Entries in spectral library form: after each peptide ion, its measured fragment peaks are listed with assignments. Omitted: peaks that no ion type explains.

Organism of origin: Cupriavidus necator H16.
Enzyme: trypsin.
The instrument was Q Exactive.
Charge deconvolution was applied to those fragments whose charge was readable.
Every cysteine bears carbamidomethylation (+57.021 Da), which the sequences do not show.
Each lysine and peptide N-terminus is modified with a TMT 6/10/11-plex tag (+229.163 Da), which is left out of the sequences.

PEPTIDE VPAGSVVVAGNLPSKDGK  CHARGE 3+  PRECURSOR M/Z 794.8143
{141.103, 6} internal PA-CO,
{169.098, 8} internal PA,
{185.093, 4} internal PS,
{226.120, 8} internal PAG,
{230.171, 100} tag ion,
{301.245, 52} a1,
{313.153, 11} internal PAGS,
{329.240, 69} b1,
{376.277, 25} y1,
{412.222, 12} internal NLPS,
{433.299, 27} y2,
{511.290, 11} internal PAGSVV,
{548.328, 5} y3,
{641.383, 8} b5,
{657.378, 4} internal PSKD,
{722.442, 5} b6-H2O,
{740.452, 22} b6,
{839.521, 23} b7,
{934.550, 4} y15-H2O²⁺,
{938.590, 12} b8,
{1089.669, 70} y6,
{1180.690, 4} b11,
{1202.756, 9} y7,
{1316.794, 6} y8,
{1373.816, 17} y9,
{1444.855, 22} y10,
{1543.921, 14} y11,
{1642.990, 11} y12,
{1950.148, 5} b16,
{2054.203, 35} y17,
{2382.435, 61} precursor
Confidence in the match: almost certain, 99%

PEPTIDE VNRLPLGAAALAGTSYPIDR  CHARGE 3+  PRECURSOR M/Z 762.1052
{112.088, 6} R-NH3 immonium,
{136.076, 23} Y immonium,
{157.134, 5} internal AL-CO,
{158.093, 5} y1-NH3,
{175.120, 55} y1,
{183.150, 11} internal LP-CO,
{185.129, 5} internal AL,
{211.145, 5} internal LP,
{230.171, 26} tag ion,
{268.167, 4} internal PLG,
{273.121, 4} y2-NH3,
{301.245, 4} a1,
{326.173, 6} internal PID,
{329.241, 8} b1,
{483.258, 10} y4-NH3,
{500.284, 14} y4,
{599.385, 13} b3,
{663.349, 5} y5,
{695.443, 16} b4-NH3,
{750.380, 9} y6,
{767.968, 5} b14²⁺,
{792.496, 5} b5-NH3,
{851.427, 6} y7,
{905.583, 4} b6-NH3,
{908.449, 28} y8,
{962.602, 12} b7-NH3,
{979.486, 31} y9,
{979.628, 13} b7,
{1022.671, 15} a8,
{1033.638, 9} b8-NH3,
{1050.667, 23} b8,
{1092.570, 13} y10,
{1093.708, 16} a9,
{1104.677, 4} b9-NH3,
{1121.704, 49} b9,
{1163.607, 7} y11,
{1164.745, 21} a10,
{1192.740, 59} b10,
{1234.649, 5} y12,
{1277.829, 9} a11,
{1305.824, 30} b11,
{1376.862, 19} b12,
{1433.887, 8} b13,
{1516.918, 4} b14-H2O,
{1603.955, 10} b15-H2O,
{1621.961, 8} b15,
{2110.178, 9} b19,
{2284.304, 100} precursor
Confidence in the match: almost certain, 99%